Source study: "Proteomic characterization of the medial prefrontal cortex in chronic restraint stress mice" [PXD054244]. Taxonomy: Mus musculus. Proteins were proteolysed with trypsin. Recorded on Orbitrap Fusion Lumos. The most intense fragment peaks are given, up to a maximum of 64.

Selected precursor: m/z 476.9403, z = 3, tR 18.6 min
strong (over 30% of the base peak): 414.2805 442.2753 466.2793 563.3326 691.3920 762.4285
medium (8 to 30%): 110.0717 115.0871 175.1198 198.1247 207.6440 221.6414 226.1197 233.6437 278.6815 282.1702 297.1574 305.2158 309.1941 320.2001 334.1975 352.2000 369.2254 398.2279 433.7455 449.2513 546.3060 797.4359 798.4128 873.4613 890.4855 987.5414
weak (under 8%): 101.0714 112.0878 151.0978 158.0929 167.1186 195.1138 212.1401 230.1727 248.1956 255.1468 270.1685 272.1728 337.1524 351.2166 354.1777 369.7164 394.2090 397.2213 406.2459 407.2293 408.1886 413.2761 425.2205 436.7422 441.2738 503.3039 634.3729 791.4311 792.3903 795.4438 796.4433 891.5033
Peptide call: (+304.21)-HPQAGAPPPPR
Posterior probability: 99%
Mods: a TMTpro tag on the N-terminus
Cleavages seen: 10 of 10
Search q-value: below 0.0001
Protein: Vacuolar protein sorting-associated protein 37B (Vps37b, Q8R0J7)
Position in protein: 169-179
Protein's organism: Mus musculus
Stretches of unproven order: none
Peaks accounted for: y1 at 175.1198 | y2 at 272.1728 | y3 at 369.2254 | y4 at 466.2793 | y4^2+ at 233.6437 | y5 at 563.3326 | y5^2+ at 282.1702 | y6 at 634.3729 | y7 at 691.3920 | y8 at 762.4285 | y9 at 890.4855 | y10 at 987.5414 | b1 at 442.2753 | b1^2+ at 221.6414 | b2^2+ at 270.1685 | b3^2+ at 334.1975 | b4^2+ at 369.7164 | b5 at 795.4438 | b5^2+ at 398.2279 | b6^2+ at 433.7455 | y1-NH3 at 158.0929 | y2-NH3 at 255.1468 | y3-H2O at 351.2166 | y3-NH3 at 352.2000 | y4-NH3 at 449.2513 | y5-NH3 at 546.3060 | y9-NH3 at 873.4613 | a1 at 414.2805 | internal PP-CO at 167.1186 | internal PP at 195.1138 | internal PQ-CO at 198.1247 | internal PQ at 226.1197 | internal PQA at 297.1574 | internal PQAG at 354.1777 | Imm-Q at 101.0714 | Imm-H at 110.0717 | Imm-R-NH3 at 112.0878 | tag ion at 305.2158